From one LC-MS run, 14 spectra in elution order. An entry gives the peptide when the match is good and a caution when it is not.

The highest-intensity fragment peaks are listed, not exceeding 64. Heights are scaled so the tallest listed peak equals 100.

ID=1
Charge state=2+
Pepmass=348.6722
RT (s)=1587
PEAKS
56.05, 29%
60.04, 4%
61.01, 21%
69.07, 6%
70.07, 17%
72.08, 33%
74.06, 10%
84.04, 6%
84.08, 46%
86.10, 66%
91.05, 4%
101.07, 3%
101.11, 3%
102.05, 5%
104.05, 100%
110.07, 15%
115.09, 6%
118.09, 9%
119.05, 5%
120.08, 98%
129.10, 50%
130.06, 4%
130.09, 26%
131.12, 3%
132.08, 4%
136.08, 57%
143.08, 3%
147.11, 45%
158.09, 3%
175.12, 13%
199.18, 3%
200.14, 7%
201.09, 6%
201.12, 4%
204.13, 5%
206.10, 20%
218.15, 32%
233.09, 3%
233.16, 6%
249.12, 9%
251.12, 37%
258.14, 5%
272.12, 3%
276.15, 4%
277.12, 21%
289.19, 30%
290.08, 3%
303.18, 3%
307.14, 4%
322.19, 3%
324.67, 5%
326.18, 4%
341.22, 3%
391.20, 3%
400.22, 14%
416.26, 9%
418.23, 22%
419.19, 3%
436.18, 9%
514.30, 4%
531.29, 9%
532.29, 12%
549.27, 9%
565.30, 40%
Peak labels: none
Best hit: not identified

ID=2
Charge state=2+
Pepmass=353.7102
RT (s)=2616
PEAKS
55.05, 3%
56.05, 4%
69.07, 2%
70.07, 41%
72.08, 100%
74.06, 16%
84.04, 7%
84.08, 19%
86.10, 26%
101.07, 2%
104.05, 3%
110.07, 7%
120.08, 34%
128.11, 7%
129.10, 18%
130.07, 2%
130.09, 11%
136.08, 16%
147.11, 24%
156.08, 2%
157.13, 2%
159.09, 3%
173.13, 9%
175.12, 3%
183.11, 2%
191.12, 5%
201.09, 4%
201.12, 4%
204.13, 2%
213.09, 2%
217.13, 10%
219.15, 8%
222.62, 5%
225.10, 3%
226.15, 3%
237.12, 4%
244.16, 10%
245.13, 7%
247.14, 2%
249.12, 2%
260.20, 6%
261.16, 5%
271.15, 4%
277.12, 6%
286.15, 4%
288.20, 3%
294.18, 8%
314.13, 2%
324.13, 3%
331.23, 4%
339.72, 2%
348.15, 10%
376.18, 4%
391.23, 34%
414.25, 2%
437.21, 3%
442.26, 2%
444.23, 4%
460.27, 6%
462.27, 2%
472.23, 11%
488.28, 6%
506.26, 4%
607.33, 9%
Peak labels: none
Best hit: unassigned

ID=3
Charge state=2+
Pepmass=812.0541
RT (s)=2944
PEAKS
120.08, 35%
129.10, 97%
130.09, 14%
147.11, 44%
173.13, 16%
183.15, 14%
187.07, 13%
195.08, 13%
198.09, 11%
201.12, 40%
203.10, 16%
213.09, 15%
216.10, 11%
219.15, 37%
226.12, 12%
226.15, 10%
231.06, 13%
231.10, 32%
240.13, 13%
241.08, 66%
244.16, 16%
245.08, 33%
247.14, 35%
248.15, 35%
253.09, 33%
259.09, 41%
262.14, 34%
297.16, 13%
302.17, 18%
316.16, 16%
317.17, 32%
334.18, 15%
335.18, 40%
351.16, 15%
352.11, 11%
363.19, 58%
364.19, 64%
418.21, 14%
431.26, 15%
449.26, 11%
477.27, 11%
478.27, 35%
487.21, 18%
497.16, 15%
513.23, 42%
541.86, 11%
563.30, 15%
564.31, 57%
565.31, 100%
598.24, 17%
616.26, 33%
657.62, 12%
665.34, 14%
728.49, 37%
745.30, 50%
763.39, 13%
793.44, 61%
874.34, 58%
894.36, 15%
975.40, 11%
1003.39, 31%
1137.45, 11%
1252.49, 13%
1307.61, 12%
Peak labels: none
Best hit: no reliable match

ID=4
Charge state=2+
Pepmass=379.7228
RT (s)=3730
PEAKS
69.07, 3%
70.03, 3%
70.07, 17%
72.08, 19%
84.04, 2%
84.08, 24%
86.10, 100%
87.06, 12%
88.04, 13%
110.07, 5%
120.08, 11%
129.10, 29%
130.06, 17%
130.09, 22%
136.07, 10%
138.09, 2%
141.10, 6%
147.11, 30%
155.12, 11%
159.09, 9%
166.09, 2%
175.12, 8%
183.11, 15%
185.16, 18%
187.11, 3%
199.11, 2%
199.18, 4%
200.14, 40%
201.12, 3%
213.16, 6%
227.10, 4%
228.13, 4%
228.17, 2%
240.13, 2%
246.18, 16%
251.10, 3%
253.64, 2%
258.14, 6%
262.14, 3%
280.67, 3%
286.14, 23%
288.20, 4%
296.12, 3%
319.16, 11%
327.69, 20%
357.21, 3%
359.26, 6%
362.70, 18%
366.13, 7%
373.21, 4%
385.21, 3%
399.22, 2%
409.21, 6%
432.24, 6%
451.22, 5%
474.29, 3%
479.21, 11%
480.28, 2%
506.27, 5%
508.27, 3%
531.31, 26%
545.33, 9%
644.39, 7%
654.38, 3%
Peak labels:
86.10,immonium L/I
200.14,a2
147.11,y1
129.10,y1-H2O
531.31,y5
84.08,immonium K-NH3
286.14,internal-LGD
130.09,y1-NH3
72.08,immonium V
185.16,internal-LV-CO
246.18,y2
88.04,immonium D
87.06,a1
644.39,y6
359.26,y3
213.16,internal-LV
228.13,b2
474.29,y4
385.21,internal-GDLV
228.17,y2-H2O
399.22,internal-LGDL
Best hit: NLGDLVK (strong, 95%)

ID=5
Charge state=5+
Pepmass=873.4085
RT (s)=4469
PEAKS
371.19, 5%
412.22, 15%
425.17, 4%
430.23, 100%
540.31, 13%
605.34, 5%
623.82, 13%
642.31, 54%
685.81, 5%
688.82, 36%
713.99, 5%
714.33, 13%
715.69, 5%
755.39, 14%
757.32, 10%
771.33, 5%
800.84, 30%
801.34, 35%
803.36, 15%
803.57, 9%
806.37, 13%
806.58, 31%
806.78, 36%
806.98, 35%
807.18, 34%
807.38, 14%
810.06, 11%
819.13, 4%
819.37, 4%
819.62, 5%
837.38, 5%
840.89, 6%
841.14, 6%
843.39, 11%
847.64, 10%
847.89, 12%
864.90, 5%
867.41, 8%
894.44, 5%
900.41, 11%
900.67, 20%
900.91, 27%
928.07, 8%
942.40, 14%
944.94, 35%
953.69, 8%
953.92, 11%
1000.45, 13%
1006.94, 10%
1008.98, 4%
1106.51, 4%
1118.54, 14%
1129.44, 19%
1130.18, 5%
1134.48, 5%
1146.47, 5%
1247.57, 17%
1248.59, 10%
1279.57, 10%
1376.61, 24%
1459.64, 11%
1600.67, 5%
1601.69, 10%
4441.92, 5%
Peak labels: none
Best hit: not identified

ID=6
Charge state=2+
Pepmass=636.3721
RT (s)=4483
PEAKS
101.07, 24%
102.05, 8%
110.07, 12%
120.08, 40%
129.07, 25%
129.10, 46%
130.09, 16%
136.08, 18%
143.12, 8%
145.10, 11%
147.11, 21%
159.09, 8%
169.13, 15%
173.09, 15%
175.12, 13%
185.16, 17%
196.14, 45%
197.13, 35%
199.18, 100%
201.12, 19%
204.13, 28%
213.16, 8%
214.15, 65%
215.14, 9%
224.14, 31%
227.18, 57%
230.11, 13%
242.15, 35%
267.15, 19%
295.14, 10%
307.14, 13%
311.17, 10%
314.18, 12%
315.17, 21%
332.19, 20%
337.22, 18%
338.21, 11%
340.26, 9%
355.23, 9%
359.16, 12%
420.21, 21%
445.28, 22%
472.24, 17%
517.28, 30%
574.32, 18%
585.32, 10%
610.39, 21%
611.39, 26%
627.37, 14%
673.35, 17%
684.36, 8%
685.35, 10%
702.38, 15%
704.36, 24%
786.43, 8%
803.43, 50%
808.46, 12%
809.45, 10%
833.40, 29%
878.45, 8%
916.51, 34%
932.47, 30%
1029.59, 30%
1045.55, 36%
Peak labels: none
Best hit: no reliable match

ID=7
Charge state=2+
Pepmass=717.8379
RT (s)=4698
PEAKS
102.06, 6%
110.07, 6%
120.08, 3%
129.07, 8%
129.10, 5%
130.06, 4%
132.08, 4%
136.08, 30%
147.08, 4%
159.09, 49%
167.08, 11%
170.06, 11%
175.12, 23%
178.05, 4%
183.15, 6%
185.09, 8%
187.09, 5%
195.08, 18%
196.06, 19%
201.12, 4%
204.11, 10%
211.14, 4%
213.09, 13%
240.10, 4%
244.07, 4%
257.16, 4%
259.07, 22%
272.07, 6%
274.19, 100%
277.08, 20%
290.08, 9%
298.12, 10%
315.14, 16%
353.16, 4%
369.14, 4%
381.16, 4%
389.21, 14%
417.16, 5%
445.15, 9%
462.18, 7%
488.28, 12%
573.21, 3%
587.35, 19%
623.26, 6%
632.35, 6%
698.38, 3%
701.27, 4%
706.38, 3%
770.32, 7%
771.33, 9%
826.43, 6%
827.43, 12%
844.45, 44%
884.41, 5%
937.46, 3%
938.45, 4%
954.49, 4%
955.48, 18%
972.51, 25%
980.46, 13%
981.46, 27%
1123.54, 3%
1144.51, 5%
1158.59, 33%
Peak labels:
274.19,y2
159.09,immonium W
844.45,y7
1158.59,y9
972.51,y8
175.12,y1
259.07,b2-H2O
277.08,b2
587.35,y5
955.48,y8-NH3
315.14,internal-WQ
389.21,y3
213.09,b2-CH4SO
488.28,y4
827.43,y7-NH3
445.15,b3-H2O
462.18,internal-M[Oxidation]WQ
102.06,a1
826.43,y7-H2O
954.49,y8-H2O
701.27,b5-H2O
257.16,y2-NH3
573.21,b4-H2O
698.38,y6-H2O
Best hit: EM[Oxidation]WQQEVVDVR (very strong, 99%)

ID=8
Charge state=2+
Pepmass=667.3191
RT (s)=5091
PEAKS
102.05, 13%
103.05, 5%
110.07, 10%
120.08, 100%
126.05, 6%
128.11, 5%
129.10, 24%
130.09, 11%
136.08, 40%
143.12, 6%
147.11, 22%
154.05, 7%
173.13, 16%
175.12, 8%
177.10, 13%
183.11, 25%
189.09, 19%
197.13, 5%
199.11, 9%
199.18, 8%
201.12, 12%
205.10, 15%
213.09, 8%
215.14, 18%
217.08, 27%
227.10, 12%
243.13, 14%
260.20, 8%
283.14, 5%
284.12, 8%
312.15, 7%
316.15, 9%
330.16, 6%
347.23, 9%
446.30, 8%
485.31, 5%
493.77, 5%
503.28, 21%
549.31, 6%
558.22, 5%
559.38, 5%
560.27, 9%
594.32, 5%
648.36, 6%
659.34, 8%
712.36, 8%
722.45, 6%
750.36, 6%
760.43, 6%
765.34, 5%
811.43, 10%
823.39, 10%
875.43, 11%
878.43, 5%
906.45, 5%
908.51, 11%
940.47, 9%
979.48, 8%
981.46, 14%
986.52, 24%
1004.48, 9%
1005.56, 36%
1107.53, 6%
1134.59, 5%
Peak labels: none
Best hit: unassigned

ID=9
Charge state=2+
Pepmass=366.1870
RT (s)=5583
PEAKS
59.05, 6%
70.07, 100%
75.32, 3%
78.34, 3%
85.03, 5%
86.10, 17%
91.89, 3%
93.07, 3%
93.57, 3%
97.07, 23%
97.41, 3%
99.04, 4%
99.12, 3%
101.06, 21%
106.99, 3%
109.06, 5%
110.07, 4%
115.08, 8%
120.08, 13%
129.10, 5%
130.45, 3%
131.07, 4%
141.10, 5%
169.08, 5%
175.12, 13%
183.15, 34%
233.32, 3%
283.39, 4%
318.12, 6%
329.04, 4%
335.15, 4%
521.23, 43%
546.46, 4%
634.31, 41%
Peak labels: none
Best hit: none found

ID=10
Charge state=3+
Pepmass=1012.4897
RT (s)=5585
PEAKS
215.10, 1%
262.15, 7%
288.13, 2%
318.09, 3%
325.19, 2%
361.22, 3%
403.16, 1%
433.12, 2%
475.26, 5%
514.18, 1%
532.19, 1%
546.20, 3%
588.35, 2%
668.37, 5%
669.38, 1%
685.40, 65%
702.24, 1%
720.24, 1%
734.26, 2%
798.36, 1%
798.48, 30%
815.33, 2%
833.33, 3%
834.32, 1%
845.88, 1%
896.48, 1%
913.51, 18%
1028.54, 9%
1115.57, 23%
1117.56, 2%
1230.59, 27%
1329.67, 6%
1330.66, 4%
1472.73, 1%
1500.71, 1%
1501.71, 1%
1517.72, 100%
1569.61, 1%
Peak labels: none
Best hit: none found

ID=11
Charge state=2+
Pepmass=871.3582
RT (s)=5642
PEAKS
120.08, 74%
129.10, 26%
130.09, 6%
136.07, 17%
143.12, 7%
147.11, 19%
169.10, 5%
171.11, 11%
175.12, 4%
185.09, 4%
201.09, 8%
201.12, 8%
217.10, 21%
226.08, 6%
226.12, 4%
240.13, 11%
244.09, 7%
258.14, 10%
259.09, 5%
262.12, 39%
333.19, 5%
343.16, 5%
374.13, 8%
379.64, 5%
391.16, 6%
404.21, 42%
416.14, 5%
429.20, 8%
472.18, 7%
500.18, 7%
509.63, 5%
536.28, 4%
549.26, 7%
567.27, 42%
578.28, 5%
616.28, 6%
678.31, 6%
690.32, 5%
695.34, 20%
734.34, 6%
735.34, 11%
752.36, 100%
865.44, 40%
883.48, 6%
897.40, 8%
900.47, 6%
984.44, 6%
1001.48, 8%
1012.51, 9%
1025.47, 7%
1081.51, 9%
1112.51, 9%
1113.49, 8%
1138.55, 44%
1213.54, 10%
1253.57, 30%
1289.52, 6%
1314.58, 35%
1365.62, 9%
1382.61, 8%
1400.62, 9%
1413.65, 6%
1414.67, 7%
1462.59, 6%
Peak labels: none
Best hit: unknown

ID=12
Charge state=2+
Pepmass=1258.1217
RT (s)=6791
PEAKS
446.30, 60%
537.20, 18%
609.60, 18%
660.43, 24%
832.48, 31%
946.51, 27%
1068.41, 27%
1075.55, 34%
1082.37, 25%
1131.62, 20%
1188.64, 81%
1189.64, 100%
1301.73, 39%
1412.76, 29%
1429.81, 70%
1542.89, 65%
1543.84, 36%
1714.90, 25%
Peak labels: none
Best hit: unknown

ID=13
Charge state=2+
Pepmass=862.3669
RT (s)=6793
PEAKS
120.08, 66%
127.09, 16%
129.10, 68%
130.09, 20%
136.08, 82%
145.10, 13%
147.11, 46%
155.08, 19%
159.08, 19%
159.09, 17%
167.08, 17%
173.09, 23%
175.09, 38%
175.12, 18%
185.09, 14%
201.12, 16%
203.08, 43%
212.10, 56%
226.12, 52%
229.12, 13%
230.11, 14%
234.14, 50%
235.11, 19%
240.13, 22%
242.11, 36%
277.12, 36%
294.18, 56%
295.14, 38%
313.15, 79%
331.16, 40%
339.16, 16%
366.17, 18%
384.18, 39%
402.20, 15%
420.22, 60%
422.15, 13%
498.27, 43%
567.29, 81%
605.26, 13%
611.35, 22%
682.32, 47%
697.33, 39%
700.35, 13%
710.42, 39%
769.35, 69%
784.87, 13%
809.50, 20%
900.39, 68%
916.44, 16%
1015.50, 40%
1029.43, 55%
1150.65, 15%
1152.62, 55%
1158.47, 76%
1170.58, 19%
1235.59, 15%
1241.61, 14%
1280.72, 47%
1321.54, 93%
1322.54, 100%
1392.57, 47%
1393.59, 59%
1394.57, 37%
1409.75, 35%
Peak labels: none
Best hit: not identified
Seems to contain ions of: AMIEKDEVVVIGFFK (2+, m/z 862.97): y1 147.11, b2 203.08, y2 294.18, y4 498.27, y5 611.35, y7 809.50, b8 916.44, y10 1152.62

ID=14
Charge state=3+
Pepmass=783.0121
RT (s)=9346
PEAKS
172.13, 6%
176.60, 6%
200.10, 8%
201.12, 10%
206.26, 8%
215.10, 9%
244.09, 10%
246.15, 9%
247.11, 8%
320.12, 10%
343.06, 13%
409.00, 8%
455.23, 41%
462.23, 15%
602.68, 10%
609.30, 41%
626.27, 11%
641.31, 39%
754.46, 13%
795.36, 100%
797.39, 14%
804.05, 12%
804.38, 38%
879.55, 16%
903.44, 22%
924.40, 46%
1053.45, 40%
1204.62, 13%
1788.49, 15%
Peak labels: none
Best hit: unknown
Seems to contain ions of: AFVHWYVGEGM[Oxidation]EEGEFSEAR (3+, m/z 782.68): y4 462.23, y5 609.30, y7 795.36, b6 804.38, y8 924.40, y9 1053.45

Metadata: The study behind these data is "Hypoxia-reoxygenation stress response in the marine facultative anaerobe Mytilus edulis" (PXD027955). Sample: Mytilus edulis. Experimental condition: material: digestive gland mitochondria; extract: phosphoprotein enrichment; treatment: hypoxia-reoxygenation (10 min anoxia, 15 min reoxygenation). The proteins were cleaved with trypsin. Measurements were performed with Q Exactive as the instrument.